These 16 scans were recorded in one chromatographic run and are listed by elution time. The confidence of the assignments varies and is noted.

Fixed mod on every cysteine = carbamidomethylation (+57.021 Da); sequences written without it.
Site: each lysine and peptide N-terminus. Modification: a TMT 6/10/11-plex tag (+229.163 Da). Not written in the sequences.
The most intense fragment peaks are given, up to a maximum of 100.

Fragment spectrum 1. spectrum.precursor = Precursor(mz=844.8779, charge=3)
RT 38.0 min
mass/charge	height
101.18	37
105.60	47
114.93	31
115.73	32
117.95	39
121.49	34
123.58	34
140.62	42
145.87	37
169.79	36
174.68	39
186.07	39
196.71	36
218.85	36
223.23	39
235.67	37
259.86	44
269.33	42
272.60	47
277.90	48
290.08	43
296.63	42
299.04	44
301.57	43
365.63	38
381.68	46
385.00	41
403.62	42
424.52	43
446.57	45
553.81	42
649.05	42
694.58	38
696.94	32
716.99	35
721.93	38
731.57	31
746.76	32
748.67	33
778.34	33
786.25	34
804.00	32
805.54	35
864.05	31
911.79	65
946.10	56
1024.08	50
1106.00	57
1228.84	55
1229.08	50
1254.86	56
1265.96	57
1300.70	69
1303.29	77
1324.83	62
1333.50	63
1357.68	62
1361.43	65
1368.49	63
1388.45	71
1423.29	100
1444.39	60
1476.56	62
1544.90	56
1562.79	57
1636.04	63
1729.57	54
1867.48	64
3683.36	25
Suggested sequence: unknown

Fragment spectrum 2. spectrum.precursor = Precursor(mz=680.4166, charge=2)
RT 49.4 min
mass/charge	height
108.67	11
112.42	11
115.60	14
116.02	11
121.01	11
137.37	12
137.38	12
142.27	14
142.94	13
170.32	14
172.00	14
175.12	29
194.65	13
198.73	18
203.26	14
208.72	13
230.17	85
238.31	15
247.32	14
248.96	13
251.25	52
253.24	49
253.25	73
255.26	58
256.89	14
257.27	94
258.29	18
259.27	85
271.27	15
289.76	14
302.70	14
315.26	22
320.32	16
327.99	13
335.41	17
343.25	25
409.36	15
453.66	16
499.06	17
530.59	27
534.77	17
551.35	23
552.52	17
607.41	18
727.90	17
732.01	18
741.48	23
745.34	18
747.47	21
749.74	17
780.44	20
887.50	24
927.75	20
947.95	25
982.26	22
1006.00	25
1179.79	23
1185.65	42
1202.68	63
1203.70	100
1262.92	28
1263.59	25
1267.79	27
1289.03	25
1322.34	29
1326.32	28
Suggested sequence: unidentified

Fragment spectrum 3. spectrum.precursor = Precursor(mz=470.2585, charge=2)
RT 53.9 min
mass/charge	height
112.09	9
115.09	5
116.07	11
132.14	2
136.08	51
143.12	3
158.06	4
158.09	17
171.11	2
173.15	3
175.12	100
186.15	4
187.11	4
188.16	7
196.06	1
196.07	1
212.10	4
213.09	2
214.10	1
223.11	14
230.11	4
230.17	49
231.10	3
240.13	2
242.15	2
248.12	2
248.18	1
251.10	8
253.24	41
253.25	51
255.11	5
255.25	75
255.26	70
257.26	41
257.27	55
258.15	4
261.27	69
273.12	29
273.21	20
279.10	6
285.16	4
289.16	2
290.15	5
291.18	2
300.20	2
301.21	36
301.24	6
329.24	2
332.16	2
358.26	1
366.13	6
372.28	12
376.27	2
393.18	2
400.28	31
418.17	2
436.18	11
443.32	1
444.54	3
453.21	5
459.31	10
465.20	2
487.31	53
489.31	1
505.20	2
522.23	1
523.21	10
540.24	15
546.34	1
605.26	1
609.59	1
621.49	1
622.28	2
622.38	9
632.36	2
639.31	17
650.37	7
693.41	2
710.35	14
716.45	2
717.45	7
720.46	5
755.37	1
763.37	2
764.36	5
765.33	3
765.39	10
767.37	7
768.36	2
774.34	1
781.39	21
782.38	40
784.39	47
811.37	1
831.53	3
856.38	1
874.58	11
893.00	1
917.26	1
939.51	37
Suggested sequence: unknown

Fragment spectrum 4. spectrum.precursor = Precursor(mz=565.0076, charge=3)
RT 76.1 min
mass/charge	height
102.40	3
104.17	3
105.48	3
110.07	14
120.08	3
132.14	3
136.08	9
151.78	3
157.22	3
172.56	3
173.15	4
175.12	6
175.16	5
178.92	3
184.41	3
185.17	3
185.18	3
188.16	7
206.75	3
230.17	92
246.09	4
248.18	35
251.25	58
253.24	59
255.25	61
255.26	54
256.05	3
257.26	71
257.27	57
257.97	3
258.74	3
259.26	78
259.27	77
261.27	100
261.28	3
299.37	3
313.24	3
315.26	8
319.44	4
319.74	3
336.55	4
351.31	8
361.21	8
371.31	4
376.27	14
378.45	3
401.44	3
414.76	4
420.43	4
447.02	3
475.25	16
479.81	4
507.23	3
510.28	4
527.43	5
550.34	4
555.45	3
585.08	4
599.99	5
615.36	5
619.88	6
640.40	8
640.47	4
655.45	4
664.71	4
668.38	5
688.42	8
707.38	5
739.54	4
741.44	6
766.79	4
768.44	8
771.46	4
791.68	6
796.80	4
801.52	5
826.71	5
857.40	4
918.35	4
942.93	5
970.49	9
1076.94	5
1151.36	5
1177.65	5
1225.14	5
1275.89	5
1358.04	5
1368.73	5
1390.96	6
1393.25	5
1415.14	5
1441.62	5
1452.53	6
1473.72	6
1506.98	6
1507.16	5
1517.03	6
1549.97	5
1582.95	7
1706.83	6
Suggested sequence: no confident match

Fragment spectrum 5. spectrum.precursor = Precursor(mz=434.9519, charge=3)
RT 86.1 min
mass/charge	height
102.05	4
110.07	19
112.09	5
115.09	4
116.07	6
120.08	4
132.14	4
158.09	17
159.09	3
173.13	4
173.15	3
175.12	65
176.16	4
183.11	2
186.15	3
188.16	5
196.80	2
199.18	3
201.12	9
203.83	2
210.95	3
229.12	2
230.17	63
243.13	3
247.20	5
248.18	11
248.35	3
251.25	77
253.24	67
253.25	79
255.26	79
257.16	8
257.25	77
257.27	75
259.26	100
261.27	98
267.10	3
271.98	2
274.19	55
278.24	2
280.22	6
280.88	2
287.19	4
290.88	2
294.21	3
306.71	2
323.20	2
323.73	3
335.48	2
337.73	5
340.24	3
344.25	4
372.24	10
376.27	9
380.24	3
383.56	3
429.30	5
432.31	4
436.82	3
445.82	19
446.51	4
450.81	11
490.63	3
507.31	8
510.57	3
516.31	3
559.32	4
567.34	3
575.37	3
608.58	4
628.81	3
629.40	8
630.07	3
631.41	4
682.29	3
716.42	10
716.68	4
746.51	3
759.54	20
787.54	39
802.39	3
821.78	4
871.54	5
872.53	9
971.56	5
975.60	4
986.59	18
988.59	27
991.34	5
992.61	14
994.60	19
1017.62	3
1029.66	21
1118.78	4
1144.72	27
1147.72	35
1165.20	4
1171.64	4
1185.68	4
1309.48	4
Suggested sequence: KSLLEVR (confidence 0.85)
Explained intensity: 23%
Peak annotations: 175.12 y(1), 274.19 y(2), 516.31 y(4), 629.40 y(5), 716.42 y(6), 294.21 b(1)++, 337.73 b(2)++, 787.54 b(3), 450.81 b(4)++, 1029.66 b(5), 158.09 y(1)-NH3, 257.16 y(2)-NH3, 759.54 a(3), 102.05 immonium E, 112.09 immonium R-NH3, 230.17 tag ion

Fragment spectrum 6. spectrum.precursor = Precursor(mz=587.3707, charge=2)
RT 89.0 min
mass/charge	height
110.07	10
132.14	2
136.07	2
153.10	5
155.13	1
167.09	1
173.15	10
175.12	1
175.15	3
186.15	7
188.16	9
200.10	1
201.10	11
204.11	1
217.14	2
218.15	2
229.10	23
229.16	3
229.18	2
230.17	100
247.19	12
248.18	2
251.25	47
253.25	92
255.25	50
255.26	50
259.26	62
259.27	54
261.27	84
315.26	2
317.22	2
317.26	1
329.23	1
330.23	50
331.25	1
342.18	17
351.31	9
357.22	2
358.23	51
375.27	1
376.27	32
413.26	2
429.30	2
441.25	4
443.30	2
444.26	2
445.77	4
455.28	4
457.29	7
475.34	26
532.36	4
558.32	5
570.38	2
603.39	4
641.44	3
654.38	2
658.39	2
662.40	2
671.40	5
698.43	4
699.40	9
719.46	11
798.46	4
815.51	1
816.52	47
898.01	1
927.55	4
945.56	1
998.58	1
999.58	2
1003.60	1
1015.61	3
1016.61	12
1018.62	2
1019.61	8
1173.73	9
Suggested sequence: QVNAGVK (confidence 0.80)
Peak annotations: 376.27 y(1), 475.34 y(2), 532.36 y(3), 603.39 y(4), 816.52 y(6), 358.23 b(1), 457.29 b(2), 798.46 b(6), 330.23 a(1), 429.30 a(2), 1173.73 precursor, 230.17 tag ion

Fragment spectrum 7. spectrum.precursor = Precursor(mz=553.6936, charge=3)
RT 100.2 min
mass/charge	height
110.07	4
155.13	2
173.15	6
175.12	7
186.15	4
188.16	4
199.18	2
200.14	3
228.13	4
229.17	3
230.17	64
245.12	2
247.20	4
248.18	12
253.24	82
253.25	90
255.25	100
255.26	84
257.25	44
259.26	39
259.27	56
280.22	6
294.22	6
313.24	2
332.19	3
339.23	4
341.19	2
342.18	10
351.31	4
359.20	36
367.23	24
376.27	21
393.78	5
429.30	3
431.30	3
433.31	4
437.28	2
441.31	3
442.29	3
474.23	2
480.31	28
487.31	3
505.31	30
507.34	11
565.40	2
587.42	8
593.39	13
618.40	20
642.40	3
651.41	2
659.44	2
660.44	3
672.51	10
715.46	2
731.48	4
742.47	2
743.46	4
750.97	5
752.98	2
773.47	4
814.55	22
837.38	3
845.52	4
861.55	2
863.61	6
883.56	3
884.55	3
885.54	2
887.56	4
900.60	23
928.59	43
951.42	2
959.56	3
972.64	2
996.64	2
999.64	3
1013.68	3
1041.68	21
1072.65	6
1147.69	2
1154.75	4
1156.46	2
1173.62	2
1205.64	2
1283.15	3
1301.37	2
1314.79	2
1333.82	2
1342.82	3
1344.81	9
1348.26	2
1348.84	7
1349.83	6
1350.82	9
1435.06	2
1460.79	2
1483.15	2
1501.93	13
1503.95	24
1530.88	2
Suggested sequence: KLNNLIEK (confidence 0.99)
Explained intensity: 25%
Peak annotations: 376.27 y(1), 505.31 y(2), 618.40 y(3), 731.48 y(4), 845.52 y(5), 959.56 y(6), 1072.65 y(7), 587.42 b(1), 294.22 b(1)++, 814.55 b(3), 928.59 b(4), 1041.68 b(5), 1154.75 b(6), 642.40 b(7)++, 487.31 y(2)-H2O, 672.51 a(2), 900.60 a(4), 1013.68 a(5), 230.17 tag ion

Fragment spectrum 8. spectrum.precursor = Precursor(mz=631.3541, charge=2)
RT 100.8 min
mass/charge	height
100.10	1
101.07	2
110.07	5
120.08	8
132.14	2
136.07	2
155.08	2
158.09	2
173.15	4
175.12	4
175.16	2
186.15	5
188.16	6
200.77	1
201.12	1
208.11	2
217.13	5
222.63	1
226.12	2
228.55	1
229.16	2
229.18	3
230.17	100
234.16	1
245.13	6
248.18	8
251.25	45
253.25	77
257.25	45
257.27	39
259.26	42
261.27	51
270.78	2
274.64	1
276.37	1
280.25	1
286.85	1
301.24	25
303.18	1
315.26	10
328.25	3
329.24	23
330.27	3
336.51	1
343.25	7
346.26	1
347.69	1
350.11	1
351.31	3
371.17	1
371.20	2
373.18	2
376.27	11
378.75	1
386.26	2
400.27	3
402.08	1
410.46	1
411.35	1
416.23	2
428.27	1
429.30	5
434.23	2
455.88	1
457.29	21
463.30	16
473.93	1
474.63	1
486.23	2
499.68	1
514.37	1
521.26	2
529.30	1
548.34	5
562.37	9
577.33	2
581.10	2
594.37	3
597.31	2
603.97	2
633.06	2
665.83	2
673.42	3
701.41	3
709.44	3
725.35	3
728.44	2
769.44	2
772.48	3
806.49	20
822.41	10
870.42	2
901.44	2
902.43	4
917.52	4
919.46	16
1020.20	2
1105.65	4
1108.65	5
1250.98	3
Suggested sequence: LPPGFSATSR (confidence 0.90)
Explained intensity: 22%
Peak annotations: 175.12 y(1), 434.23 y(4), 521.26 y(5), 725.35 y(7), 822.41 y(8), 919.46 y(9), 343.25 b(1), 594.37 b(4), 158.09 y(1)-NH3, 901.44 y(9)-H2O, 902.43 y(9)-NH3, 315.26 a(1), 120.08 immonium F, 230.17 tag ion

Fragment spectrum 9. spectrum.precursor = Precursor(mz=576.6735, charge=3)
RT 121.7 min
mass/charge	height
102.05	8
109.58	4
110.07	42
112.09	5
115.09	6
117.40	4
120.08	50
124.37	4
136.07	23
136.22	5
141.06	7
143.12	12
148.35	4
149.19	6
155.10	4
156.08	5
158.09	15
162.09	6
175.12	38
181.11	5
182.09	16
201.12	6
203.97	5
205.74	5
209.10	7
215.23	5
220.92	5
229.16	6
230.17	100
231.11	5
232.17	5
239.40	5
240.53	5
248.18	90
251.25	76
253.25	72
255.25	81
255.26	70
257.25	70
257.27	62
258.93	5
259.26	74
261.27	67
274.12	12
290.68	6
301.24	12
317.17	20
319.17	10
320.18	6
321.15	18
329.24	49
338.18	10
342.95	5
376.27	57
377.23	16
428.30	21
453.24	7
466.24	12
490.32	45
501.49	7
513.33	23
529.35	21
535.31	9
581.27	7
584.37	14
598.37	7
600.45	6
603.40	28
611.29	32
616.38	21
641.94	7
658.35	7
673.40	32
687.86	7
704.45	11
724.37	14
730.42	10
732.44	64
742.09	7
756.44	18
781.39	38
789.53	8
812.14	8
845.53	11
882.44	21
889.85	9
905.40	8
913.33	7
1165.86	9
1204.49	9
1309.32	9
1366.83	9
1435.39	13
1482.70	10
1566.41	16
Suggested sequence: FLIEINNAAHK (confidence 0.95)
Explained intensity: 24%
Peak annotations: 376.27 y(1), 513.33 y(2), 584.37 y(3), 377.23 b(1), 490.32 b(2), 603.40 b(3), 732.44 b(4), 845.53 b(5), 704.45 a(4), 102.05 immonium E, 110.07 immonium H, 120.08 immonium F, 230.17 tag ion

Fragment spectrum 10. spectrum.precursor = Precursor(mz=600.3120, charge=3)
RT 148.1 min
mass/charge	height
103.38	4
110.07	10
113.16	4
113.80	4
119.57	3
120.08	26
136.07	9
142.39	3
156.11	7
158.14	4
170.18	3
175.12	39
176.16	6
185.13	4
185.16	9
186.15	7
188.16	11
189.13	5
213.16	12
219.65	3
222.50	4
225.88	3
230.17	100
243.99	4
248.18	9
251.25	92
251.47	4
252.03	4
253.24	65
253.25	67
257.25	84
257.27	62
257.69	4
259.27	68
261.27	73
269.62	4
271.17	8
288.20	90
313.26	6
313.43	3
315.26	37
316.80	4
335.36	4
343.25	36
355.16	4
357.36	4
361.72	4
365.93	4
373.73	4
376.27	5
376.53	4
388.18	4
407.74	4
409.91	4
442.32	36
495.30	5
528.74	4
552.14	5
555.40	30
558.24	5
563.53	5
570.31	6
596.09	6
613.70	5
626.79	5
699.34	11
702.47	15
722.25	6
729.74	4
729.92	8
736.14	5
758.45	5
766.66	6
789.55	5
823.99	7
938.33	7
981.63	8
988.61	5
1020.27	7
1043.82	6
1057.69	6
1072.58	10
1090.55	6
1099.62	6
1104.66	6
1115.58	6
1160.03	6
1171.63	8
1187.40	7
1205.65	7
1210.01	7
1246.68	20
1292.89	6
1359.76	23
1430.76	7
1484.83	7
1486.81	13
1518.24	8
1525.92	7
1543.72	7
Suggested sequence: unknown

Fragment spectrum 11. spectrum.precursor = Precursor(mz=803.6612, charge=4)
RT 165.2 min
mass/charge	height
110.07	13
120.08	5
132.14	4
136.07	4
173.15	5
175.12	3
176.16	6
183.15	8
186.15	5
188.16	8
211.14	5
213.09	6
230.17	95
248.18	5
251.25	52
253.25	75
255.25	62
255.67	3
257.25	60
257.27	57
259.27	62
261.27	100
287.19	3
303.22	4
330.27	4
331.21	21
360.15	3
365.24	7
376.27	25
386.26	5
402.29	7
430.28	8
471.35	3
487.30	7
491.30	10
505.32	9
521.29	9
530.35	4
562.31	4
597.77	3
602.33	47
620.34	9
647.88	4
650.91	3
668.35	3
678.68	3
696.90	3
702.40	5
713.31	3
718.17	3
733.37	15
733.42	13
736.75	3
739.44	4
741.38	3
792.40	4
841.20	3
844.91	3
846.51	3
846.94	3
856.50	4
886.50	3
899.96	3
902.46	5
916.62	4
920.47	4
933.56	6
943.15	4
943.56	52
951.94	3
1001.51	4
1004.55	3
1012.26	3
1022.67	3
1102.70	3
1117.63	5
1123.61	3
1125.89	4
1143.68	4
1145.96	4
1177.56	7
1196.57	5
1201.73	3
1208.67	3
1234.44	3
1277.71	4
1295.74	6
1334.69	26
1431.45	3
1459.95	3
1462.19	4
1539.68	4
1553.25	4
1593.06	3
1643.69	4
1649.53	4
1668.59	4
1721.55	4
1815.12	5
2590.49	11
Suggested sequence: none found

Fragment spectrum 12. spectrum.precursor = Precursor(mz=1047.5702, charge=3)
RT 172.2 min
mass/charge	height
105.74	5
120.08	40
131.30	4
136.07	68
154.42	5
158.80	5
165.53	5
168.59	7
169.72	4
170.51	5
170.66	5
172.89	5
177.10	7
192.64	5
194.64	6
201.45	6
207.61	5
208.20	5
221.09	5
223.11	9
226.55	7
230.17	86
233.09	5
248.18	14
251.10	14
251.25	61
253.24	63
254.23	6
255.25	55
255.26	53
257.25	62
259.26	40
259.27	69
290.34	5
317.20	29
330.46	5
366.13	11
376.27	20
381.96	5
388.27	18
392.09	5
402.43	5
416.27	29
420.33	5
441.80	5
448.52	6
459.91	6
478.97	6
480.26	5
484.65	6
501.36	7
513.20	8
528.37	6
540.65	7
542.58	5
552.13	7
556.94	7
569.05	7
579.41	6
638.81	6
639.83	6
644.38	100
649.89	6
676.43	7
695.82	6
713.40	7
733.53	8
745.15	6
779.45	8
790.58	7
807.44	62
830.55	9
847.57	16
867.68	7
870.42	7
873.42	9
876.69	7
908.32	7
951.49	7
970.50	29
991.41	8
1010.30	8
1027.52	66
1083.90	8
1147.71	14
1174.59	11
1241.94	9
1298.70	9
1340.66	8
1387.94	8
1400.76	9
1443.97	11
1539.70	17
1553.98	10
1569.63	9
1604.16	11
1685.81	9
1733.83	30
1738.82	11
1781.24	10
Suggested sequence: SVLDYYGFSYDIIEVNSVNKK (confidence 0.99)
Explained intensity: 42%
Peak annotations: 376.27 y(1), 733.53 y(2), 847.57 y(3), 1147.71 y(6), 317.20 b(1), 416.27 b(2), 644.38 b(4), 807.44 b(5), 970.50 b(6), 1027.52 b(7), 1174.59 b(8), 1539.70 b(11), 830.55 y(3)-NH3, 388.27 a(2), 501.36 a(3), 779.45 a(5), 366.13 int(SYD), 513.20 int(FSYD), 120.08 immonium F, 136.07 immonium Y, 230.17 tag ion

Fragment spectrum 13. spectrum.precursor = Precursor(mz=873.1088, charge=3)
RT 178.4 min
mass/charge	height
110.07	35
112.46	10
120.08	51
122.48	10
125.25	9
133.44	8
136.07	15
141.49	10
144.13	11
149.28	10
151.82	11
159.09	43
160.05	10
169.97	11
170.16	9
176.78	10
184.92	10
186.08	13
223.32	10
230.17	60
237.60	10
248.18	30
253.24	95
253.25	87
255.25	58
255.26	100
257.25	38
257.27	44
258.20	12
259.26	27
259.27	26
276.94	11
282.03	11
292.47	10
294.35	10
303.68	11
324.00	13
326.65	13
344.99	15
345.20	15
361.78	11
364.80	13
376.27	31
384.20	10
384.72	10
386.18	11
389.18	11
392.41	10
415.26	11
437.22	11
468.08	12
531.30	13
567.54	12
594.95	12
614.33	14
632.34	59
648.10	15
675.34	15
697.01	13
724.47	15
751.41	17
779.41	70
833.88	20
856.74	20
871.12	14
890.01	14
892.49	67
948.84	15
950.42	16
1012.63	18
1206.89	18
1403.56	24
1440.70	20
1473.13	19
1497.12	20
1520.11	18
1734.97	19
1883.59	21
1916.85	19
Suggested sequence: DVSTFLVWTSMPDFDDRK (confidence 0.65)
Peak annotations: 376.27 y(1), 1440.70 y(10), 345.20 b(1), 531.30 b(3), 632.34 b(4), 779.41 b(5), 892.49 b(6), 614.33 b(4)-H2O, 120.08 immonium F, 159.09 immonium W, 230.17 tag ion

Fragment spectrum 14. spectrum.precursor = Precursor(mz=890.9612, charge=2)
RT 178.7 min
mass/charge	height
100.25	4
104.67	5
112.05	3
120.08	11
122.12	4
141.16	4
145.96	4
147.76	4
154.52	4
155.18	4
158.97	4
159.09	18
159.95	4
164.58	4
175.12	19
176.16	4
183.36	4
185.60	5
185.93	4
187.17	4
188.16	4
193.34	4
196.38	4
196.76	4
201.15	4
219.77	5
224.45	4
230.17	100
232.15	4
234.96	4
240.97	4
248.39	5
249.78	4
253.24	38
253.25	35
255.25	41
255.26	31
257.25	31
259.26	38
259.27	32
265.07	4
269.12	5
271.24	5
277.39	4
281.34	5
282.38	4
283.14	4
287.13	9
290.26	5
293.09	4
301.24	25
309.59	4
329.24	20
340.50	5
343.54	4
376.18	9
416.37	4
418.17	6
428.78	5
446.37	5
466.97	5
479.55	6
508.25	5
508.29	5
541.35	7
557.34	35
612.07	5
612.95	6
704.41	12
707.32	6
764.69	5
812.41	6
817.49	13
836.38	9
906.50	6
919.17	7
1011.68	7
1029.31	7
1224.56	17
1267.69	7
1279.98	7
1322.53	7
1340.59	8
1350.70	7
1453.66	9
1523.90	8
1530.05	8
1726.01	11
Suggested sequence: VIDFLQGTGWMER (confidence 0.70)
Peak annotations: 175.12 y(1), 836.38 y(7), 1224.56 y(10), 329.24 b(1), 557.34 b(3), 704.41 b(4), 817.49 b(5), 287.13 y(2)-NH3, 418.17 y(3)-NH3, 301.24 a(1), 376.18 int(IDF), 120.08 immonium F, 159.09 immonium W, 230.17 tag ion

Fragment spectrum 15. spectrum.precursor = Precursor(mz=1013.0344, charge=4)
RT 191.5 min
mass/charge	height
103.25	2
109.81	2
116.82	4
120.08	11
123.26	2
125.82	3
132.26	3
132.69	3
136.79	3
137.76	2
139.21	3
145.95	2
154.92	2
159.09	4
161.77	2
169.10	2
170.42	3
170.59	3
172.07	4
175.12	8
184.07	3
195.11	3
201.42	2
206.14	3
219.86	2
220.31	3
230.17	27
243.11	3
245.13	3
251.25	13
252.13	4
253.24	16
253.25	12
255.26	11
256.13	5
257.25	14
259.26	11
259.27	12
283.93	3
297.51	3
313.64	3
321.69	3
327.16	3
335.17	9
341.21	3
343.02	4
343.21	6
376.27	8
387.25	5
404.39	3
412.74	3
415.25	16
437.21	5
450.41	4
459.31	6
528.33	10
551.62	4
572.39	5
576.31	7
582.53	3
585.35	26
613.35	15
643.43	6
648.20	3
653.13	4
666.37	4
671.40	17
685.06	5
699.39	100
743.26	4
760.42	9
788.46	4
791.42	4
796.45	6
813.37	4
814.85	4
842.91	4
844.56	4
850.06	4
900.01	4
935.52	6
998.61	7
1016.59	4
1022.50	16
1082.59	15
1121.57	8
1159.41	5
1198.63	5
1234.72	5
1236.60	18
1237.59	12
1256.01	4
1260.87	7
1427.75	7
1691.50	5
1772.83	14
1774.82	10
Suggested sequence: GQLGNPPPGTIIDTEVTKPEWYDFFLVSQSVR (confidence 0.90)
Explained intensity: 41%
Peak annotations: 175.12 y(1), 576.31 y(5), 788.46 y(7), 935.52 y(8), 1082.59 y(9), 1772.83 y(14), 415.25 b(2), 528.33 b(3), 585.35 b(4), 699.39 b(5), 796.45 b(6), 343.21 y(3)-H2O, 387.25 a(2), 671.40 a(5), 252.13 int(PPG), 256.13 int(PGT), 120.08 immonium F, 159.09 immonium W, 230.17 tag ion

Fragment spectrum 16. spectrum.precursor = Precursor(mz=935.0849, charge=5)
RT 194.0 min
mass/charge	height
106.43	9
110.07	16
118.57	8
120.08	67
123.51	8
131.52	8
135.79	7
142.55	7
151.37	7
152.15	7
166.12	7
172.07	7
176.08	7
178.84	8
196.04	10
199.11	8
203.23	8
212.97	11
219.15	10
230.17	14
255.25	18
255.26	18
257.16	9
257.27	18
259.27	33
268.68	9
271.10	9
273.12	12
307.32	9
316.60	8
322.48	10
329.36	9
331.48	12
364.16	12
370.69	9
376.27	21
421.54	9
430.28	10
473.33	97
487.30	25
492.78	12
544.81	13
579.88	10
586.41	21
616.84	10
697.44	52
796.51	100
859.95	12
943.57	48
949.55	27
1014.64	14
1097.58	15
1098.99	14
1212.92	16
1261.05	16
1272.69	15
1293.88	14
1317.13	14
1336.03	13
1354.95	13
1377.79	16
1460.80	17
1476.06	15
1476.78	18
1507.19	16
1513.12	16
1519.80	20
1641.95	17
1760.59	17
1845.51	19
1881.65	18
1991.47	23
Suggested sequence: SLGPLVFVFTGSGNVSQGAQQVFQEFPHEYIEPEHLPK (confidence 0.60)
Peak annotations: 376.27 y(1), 473.33 y(2), 586.41 y(3), 949.55 y(6), 430.28 b(2), 487.30 b(3), 697.44 b(5), 796.51 b(6), 943.57 b(7), 273.12 int(SQG), 364.16 int(PHE), 110.07 immonium H, 120.08 immonium F, 230.17 tag ion

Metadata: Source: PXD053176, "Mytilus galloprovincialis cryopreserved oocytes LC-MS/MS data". Taxonomy: Mytilus galloprovincialis. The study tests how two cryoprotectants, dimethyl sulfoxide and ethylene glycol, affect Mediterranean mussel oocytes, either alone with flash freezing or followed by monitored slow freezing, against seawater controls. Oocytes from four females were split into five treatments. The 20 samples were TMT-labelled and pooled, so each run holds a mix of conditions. Recorded for this sample: material: oocytes; multiplexed conditions: seawater control, DMSO 1.5 M, ethylene glycol 1.5 M, each cryoprotectant with flash freezing or monitored slow freezing; fraction: 7. enzyme=trypsin. The peptides were measured on LTQ Orbitrap Elite.